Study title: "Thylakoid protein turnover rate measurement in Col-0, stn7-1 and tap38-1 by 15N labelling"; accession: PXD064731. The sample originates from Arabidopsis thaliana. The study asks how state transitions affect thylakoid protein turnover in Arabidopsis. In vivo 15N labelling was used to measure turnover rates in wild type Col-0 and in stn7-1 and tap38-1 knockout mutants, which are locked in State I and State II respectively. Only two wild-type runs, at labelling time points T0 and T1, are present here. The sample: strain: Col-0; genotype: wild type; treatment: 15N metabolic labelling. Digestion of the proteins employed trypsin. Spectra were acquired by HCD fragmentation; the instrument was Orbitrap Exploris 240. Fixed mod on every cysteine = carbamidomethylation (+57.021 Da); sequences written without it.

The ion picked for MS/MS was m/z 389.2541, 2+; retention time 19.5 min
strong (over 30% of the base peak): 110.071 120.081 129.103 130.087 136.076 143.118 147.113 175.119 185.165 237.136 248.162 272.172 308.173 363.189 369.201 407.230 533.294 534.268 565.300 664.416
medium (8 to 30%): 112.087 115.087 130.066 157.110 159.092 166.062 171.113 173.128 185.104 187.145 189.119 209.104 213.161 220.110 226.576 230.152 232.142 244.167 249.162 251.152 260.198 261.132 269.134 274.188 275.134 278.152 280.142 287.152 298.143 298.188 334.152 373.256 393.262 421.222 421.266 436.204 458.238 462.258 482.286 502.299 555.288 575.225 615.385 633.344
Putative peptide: IGLLHPK, 90%
Molecular formula: C37H64N10O8 | Bonds covered: 4 of 6 | Neutral mass: 776.494 Da
Peak annotations: 147.113 y1, 244.167 y2, 664.416 y6, 171.113 b2, 129.103 y1-H2O, 130.087 y1-NH3, 143.118 a2, 110.071 imm H